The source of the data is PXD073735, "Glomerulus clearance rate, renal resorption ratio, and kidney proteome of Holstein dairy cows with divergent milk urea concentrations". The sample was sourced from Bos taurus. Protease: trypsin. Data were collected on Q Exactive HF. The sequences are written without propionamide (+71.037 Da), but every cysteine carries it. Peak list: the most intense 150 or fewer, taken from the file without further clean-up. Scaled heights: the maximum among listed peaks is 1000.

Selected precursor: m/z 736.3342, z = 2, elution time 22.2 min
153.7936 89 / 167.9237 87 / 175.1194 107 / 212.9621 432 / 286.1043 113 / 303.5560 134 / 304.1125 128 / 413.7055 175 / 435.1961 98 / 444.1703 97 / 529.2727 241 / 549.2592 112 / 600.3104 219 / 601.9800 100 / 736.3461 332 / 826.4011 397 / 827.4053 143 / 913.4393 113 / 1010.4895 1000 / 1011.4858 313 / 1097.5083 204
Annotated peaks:
mz,ion
175.12,y1
529.27,y5
600.31,y6
826.40,y8
413.71,y8^2
913.44,y9
1010.49,y10
1097.51,y11
549.26,y11^2
444.17,b5-H2O
286.10,internal-SSE-H2O
304.11,internal-SSE
827.41,y8 iso1
1011.49,y10 iso1
Best hit: ASSESPSPEAPAADR (confident, 99%)
Modified residues: none; Explained intensity: 73%; Backbone bonds with an ion: 7 of 14; Protein match: Enoyl-CoA delta isomerase 2 (ECI2, A0AAA9TZC7); Position in protein: 119-133; Cleavage: one end was not made by the enzyme; Residues the ladder does not order: A1-E4, P8-E9, P11-D14